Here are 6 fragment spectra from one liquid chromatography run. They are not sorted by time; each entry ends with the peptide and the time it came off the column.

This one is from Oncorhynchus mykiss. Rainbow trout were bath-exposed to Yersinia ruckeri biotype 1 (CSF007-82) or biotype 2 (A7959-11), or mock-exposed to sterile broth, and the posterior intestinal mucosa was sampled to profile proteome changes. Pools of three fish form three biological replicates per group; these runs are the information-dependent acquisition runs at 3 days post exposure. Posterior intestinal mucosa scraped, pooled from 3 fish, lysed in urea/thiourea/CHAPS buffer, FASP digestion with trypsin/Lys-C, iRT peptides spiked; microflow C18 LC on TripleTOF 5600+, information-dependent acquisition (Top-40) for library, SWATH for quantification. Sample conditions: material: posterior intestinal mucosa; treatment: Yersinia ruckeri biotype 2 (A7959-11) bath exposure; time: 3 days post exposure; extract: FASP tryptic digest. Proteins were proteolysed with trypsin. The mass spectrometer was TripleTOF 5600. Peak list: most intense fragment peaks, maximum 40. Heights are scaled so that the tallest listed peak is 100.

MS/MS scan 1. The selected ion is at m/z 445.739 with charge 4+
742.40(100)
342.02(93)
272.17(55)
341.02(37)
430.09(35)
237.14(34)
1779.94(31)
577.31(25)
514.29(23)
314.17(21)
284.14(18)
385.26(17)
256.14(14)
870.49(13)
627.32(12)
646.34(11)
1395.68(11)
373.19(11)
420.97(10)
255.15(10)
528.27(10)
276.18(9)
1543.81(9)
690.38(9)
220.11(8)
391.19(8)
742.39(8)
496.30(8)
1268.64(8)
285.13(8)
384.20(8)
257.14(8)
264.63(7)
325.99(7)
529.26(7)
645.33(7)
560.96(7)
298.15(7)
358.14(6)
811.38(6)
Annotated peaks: 272.17 (y2), 237.14 (b2), 1779.94 (p), 577.31 (y9++), 514.29 (y4), 314.17 (b5++), 385.26 (y3), 870.49 (y7), 627.32 (b5), 1395.68 (b11), 420.97 (y13++++), 255.15 (y2-NH3), 1543.81 (y12), 391.19 (internal-FKD), 742.39 (y6), 496.30 (y4-H2O), 1268.64 (y10), 384.20 (b3), 645.33 (y5), 560.96 (y13+++), 358.14 (internal-PME)
Top hit: VHFKDPWKPMEIPR, near certain, 99%
RT (min): 51.8

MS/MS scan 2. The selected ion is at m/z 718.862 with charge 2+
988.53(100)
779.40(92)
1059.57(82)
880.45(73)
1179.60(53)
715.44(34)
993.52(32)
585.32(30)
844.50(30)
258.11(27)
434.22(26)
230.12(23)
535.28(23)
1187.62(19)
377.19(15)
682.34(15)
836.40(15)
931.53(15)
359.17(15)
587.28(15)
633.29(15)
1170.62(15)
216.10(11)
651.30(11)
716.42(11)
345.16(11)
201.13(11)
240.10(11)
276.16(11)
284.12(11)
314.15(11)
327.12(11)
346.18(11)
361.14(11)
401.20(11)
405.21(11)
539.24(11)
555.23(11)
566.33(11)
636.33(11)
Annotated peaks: 779.40 (y7), 880.45 (y8), 1179.60 (y10), 993.52 (y9), 258.11 (b2), 434.22 (y4), 230.12 (a2), 682.34 (y6), 633.29 (internal-PFTTGE), 276.16 (y2)
Top hit: EQWITPFTTGEK, very likely, 90%
RT (min): 61.0

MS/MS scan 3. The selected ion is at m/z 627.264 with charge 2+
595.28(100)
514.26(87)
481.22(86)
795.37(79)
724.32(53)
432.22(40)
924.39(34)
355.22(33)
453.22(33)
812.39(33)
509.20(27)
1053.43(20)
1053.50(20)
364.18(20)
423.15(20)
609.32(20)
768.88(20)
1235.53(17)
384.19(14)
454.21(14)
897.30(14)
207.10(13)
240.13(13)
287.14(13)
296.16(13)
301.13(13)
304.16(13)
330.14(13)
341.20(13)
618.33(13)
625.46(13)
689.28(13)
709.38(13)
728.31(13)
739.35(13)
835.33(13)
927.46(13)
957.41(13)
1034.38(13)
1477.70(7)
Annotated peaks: 595.28 (y4), 795.37 (y6), 724.32 (y5), 432.22 (y3), 924.39 (y7), 287.14 (y2-NH3), 304.16 (y2)
Top hit: EAEEAEYQER, near certain, 99%
RT (min): 20.6

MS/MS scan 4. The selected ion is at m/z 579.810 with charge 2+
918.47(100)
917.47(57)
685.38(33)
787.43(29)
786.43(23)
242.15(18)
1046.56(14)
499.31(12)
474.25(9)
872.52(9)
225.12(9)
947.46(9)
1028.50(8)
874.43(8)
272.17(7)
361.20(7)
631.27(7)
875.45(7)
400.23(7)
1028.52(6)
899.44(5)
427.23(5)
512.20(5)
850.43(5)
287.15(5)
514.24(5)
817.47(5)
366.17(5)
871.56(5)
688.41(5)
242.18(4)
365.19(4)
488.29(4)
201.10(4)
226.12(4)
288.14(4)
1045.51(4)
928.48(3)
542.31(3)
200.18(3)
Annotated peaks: 917.47 (y7), 685.38 (y5), 786.43 (y6), 242.15 (b2), 499.31 (y4), 474.25 (b4), 225.12 (b2-NH3), 1028.50 (y8-NH3), 272.17 (y2), 400.23 (y3), 899.44 (y7-H2O), 1045.51 (y8)
Top hit: IQMTWVQPR, near certain, 99%
RT (min): 52.3

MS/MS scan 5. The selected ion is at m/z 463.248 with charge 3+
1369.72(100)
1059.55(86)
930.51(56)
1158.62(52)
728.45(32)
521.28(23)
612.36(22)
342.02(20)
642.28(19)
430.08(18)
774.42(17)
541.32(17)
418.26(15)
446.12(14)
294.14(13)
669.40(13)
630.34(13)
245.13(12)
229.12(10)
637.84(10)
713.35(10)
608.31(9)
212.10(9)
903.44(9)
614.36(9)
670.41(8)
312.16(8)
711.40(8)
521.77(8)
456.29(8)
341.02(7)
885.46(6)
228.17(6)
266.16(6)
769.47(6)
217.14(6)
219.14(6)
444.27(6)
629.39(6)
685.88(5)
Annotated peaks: 1059.55 (y9), 930.51 (y8), 1158.62 (y10), 728.45 (y6), 521.28 (y9-H2O++), 612.36 (y5-NH3), 642.28 (b6-H2O), 541.32 (y4-NH3), 630.34 (y11++), 229.12 (internal-VE), 212.10 (b2-H2O), 312.16 (b3-NH3), 521.77 (y9-NH3++), 629.39 (y5)
Top hit: QTVESDVANLRR, near certain, 99%
RT (min): 36.2

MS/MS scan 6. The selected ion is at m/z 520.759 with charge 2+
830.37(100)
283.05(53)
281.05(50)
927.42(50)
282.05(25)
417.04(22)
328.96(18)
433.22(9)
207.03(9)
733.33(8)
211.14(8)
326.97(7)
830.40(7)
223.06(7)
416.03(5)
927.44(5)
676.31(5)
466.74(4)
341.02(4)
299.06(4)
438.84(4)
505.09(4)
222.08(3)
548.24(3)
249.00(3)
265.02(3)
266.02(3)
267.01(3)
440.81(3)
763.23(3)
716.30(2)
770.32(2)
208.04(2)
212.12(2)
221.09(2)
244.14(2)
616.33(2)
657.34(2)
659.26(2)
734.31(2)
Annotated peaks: 830.37 (y8), 927.42 (y9), 433.22 (y4), 733.33 (y7), 211.14 (b2), 676.31 (y6), 548.24 (y5), 716.30 (y7-NH3)
Top hit: IPPGQDGSNR, near certain, 99%
RT (min): 13.3